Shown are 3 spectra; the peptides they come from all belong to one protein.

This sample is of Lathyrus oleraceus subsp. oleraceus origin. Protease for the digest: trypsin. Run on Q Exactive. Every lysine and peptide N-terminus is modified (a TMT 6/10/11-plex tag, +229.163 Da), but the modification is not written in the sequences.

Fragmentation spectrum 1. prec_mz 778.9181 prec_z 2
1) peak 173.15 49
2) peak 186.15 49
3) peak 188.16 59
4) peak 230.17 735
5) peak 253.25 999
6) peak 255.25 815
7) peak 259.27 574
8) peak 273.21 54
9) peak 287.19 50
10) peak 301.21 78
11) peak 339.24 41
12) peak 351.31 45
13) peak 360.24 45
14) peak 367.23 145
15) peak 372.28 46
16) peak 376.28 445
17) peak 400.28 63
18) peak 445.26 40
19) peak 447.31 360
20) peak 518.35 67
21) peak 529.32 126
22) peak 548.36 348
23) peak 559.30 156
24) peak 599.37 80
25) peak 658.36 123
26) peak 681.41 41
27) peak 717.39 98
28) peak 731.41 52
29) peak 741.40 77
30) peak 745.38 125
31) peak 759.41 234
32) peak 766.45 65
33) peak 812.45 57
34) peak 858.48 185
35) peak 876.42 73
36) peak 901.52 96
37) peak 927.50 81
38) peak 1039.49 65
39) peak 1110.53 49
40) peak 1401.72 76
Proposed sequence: ASGNWMYAAK (confident, 99%)
Labelled peaks: 376.28: y1 | 447.31: y2 | 518.35: y3 | 681.41: y4 | 812.45: y5 | 301.21: b1 | 445.26: b3 | 559.30: b4 | 745.38: b5 | 876.42: b6 | 1039.49: b7 | 1110.53: b8 | 273.21: a1 | 360.24: a2 | 717.39: a5 | 230.17: whole tag

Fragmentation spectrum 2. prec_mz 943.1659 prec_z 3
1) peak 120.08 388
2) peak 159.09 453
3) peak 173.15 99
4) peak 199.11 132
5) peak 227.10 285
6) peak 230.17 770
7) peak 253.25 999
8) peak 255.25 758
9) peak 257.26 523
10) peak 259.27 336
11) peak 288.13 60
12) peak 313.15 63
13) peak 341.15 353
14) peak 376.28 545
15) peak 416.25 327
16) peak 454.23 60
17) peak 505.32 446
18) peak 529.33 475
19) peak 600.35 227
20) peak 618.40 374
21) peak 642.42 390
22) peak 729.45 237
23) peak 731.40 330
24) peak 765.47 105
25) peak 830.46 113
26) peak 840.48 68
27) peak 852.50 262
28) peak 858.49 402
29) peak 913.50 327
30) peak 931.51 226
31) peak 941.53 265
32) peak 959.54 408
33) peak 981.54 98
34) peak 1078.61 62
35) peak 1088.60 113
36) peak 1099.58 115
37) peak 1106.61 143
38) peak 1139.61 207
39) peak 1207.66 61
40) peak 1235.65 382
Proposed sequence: WLLSETFEPENLGTESFLEK (confident, 99%)
Labelled peaks: 376.28: y1 | 505.32: y2 | 618.40: y3 | 765.47: y4 | 852.50: y5 | 981.54: y6 | 1139.61: y8 | 416.25: b1 | 529.33: b2 | 642.42: b3 | 729.45: b4 | 858.49: b5 | 959.54: b6 | 1106.61: b7 | 1235.65: b8 | 840.48: b5-H2O | 941.53: b6-H2O | 1088.60: b7-H2O | 1078.61: a7 | 1207.66: a8 | 199.11: internal EP-CO | 227.10: internal EP | 341.15: internal PEN | 454.23: internal PENL | 120.08: immonium F | 159.09: immonium W | 230.17: whole tag

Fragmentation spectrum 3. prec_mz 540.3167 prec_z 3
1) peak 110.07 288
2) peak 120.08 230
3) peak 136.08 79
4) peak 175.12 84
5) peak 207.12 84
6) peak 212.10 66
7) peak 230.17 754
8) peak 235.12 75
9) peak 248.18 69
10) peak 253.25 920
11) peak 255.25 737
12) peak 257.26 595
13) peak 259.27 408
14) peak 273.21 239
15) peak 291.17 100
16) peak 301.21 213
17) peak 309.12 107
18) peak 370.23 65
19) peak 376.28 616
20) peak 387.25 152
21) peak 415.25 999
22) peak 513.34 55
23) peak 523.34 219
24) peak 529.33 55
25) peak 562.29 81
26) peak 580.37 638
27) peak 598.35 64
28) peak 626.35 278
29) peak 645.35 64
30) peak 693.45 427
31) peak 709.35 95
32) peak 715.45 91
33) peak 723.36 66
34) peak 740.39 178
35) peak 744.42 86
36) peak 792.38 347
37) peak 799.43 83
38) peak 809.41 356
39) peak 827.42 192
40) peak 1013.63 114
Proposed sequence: ANPNNSVIGFK (confident, 99%)
Labelled peaks: 376.28: y1 | 523.34: y2 | 580.37: y3 | 693.45: y4 | 301.21: b1 | 415.25: b2 | 626.35: b4 | 740.39: b5 | 827.42: b6 | 723.36: b5-NH3 | 809.41: b6-H2O | 273.21: a1 | 387.25: a2 | 598.35: a4 | 799.43: a6 | 212.10: internal NP | 120.08: immonium F | 230.17: whole tag

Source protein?
phosphoribosylformylglycinamidine synthase (KIW84_070666, A0A9D4VG90, Pisum sativum).

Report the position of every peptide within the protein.
WLLSETFEPENLGTESFLEK (145-164), ANPNNSVIGFK (347-357), ASGNWMYAAK (846-855).

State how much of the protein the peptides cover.
41/1410 residues (3%).